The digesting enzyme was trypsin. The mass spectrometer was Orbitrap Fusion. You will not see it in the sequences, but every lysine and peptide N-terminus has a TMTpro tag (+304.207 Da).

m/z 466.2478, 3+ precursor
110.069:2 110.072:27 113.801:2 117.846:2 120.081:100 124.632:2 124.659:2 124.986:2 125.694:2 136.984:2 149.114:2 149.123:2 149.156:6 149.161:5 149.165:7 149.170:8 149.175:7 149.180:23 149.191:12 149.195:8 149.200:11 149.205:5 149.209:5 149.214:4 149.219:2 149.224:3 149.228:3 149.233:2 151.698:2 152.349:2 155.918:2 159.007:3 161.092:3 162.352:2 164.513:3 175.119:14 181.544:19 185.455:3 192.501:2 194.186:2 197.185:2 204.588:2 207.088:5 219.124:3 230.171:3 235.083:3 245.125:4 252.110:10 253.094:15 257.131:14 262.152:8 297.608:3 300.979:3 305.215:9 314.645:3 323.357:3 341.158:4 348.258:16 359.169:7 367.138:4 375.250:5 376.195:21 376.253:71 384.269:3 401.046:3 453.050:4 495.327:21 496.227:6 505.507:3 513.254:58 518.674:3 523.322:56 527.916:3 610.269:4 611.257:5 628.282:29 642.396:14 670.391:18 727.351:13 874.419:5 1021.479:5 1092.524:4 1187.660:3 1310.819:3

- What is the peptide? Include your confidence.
  AFFVDHNSR 99%

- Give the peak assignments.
  120.081,immonium F
376.253,b1
513.254,y4
523.322,b2
628.282,y5
110.072,immonium H
376.195,y3
495.327,a2
670.391,b3
348.258,a1
253.094,internal-DH
175.119,y1
257.131,y4^2
642.396,a3
727.351,y6
252.110,internal-HN
305.215,whole tag
262.152,y2
359.169,y3-17
496.227,y4-17
1021.479,y8
874.419,y7
611.257,y5-17
367.138,internal-DHN
610.269,y5-18
245.125,y2-17
314.645,y5^2

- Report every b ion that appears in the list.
  b1, b2 and b3.

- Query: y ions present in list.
  y1, y2, y3, y4, y5, y6, y7 and y8.